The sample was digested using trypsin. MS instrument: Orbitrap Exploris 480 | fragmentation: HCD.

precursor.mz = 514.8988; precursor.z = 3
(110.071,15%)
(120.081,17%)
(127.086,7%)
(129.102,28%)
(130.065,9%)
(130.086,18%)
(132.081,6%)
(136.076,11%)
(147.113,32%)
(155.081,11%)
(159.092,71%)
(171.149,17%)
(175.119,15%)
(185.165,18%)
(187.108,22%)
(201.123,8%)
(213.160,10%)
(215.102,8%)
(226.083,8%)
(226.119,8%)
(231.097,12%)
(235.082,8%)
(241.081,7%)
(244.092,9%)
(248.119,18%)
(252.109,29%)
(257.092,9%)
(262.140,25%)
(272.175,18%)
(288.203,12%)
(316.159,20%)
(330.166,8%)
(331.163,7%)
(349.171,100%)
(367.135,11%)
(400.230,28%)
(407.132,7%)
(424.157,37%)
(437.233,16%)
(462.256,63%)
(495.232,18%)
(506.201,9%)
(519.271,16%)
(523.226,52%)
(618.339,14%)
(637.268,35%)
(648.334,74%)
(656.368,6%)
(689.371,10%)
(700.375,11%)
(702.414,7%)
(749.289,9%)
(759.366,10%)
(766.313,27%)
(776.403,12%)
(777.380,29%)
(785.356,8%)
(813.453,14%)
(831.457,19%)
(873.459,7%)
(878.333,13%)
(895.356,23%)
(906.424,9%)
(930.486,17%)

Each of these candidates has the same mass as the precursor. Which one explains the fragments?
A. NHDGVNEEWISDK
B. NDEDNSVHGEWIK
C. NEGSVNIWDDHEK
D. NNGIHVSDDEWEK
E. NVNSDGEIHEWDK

The answer is A.

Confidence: secure, 99%
Fragment matches: {"y1": 147.113, "y2": 262.140, "y3": 349.171, "y4": 462.256, "y5": 648.334, "y6": 777.380, "y7": 906.424, "b2": 252.109, "b3": 367.135, "b4": 424.157, "b5": 523.226, "b6": 637.268, "b7": 766.313, "b8": 895.356, "y1-H2O": 129.102, "y1-NH3": 130.086, "y3-H2O": 331.163, "y5-NH3^2": 316.159, "y6-H2O": 759.366, "b2-NH3": 235.082, "b4-NH3": 407.132, "b5-NH3": 506.201, "b7-NH3": 749.289, "b8-NH3": 878.333, "a5": 495.232, "internal IS": 201.123, "internal NE-H2O": 226.083, "internal NE": 244.092, "Imm-H": 110.071, "Imm-W": 159.092}